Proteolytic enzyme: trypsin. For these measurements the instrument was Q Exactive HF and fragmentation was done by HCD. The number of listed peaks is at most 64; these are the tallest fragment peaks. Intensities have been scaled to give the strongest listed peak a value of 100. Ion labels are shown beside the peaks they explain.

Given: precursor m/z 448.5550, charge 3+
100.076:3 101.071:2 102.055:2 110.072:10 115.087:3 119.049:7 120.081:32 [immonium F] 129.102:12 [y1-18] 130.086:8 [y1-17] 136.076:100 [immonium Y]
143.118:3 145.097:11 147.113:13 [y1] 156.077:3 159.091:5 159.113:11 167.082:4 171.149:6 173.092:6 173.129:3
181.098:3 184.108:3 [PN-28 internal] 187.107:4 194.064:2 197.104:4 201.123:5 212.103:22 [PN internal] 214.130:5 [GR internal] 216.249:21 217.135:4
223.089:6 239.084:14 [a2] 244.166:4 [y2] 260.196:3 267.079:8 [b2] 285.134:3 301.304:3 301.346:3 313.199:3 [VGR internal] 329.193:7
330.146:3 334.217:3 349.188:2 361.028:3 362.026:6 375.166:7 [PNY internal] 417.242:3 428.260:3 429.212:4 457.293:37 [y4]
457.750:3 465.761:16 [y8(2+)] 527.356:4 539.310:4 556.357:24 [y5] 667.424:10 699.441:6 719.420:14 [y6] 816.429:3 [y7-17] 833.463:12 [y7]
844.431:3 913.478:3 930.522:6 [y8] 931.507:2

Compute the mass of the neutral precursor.
Take the m/z, subtract 1.00728, multiply what remains by 3, and you get 1342.643 Da.

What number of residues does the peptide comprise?
The peptide has 11 residues.

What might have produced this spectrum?
1. YCFPNYVGRPK (confidence 0.99)

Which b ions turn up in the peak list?
b2.